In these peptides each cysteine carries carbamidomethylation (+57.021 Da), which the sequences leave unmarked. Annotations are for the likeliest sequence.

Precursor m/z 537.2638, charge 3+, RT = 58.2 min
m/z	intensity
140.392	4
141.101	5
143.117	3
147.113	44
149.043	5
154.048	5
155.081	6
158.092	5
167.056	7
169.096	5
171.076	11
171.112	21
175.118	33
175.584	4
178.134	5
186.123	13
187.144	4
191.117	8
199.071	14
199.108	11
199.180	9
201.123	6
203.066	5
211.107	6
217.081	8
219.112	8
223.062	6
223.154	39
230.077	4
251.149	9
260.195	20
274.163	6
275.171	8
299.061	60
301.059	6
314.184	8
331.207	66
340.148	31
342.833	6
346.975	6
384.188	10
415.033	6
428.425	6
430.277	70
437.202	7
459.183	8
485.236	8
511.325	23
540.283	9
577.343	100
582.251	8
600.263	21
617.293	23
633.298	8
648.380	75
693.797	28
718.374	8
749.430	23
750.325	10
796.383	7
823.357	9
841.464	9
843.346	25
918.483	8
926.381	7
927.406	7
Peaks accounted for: 577.343 y5, 648.380 y6, 430.277 y4, 331.207 y3, 175.118 y1, 843.346 b8-18, 749.430 y7, 600.263 b6-18, 199.071 b2-18, 186.123 GK internal, 384.188 b4-18, 191.117 AF-28 internal, 314.184 y3-17, 219.112 AF internal, 582.251 b11-17(2+), 485.236 b5-18, 217.081 b2, 158.092 y1-17
Top candidate: ESGKTDQDTAFVGVR
Confidence in the match: high
Modified residues: none; Elemental formula: C67H108N20O26; Theoretical neutral mass: 1608.7744 Da; Error: -3.0 ppm; Matched intensity: 48%; Cleavages seen: 7 of 14; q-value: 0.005; Protein's organism: Bdellovibrio bacteriovorus; Order not fixed by the main ion series: E1-S2, G3-D8, G13-V14

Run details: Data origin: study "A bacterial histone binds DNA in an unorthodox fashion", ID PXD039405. Conditions of this sample: organism: Bdellovibrio bacteriovorus; material: cells; extract: whole cell extract; method: Q Exactive, HCD, 120 min gradient. Digestion: trypsin. Precursors were fragmented using HCD.